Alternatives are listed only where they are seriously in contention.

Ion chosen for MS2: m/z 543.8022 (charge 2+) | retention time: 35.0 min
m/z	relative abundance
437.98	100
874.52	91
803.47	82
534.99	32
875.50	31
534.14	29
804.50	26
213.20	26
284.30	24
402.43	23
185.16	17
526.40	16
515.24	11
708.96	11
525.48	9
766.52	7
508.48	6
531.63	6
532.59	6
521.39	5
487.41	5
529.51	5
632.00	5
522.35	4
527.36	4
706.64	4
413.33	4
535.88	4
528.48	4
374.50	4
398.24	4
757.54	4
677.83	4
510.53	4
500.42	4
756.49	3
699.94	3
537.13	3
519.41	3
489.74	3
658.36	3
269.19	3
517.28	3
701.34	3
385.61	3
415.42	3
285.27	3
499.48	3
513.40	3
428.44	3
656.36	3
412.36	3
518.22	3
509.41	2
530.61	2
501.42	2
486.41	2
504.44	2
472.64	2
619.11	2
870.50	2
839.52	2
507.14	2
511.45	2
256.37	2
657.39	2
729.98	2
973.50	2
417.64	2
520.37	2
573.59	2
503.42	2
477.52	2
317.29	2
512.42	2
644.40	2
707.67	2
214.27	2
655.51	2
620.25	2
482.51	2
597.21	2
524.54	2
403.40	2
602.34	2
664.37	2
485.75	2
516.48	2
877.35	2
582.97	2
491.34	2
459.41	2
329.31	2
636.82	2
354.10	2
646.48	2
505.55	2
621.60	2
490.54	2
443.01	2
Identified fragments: 521.39 -> y4, 803.47 -> y7, 402.43 -> y7 2+, 874.52 -> y8, 437.98 -> y8 2+, 973.50 -> y9, 213.20 -> b2, 284.30 -> b3, 839.52 -> b8, 185.16 -> a2, 256.37 -> a3, 534.99 -> precursor-H2O 2+, 804.50 -> y7 M+1, 875.50 -> y8 M+1
Matches: {"IVAPNAC(+71.04)VTK": 0.65}

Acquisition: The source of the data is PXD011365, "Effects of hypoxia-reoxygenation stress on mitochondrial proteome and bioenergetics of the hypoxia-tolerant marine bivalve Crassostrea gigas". The sample was obtained from Magallana gigas. Sample details: material: gill mitochondria; extract: phosphoprotein-enriched mitochondrial proteins. Enzyme used for proteolysis: trypsin. MS/MS fragmentation: CID. Fragment masses are of low resolution, good to about 0.5 m/z.